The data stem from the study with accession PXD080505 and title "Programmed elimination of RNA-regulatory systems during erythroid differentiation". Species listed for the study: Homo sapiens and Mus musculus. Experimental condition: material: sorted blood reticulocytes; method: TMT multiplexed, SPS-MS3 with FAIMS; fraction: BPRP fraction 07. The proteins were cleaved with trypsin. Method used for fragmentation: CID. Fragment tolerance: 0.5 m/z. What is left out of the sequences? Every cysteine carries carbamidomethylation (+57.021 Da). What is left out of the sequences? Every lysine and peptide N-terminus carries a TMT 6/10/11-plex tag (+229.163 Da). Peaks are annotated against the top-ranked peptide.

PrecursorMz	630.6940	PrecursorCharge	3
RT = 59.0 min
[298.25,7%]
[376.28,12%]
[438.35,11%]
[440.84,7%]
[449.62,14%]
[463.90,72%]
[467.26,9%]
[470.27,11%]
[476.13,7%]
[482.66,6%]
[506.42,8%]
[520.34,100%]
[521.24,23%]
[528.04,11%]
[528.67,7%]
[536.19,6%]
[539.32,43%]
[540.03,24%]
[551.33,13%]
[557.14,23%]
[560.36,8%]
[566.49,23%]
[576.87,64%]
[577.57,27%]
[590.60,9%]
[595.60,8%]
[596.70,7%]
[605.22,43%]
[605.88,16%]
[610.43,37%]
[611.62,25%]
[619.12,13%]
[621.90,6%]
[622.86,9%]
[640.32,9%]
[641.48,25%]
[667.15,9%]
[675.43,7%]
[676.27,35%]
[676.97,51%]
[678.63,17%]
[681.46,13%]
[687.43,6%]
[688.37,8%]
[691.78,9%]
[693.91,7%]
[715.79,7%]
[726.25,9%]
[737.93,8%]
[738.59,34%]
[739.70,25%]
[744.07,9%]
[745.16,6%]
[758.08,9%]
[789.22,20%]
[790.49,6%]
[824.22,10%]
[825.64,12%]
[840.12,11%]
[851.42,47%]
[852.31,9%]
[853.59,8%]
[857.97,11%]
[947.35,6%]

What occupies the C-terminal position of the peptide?
Lysine, symbol K.

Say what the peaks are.
- 376.28: y1
- 539.32: y2
- 610.43: y3
- 681.46: y4
- 851.42: y6
- 551.33: y8^2
- 463.90: b7^2
- 520.34: b8^2
- 576.87: b9^2
- 605.22: b10^2
- 676.27: b12^2
- 738.59: y5 or y11^2
- 758.08: b13^2 or y12-H2O^2
- 852.31: y6 iso1

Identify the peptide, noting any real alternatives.
AGGTLCHILGAAYK (99%)

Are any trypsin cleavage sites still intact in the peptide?
Zero missed sites.

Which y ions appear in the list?
y1, y2, y3, y4, y6 and y8.

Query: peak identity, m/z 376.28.
m/z 376.28 is assigned as y1, that is, the last residue (K), charge 1+.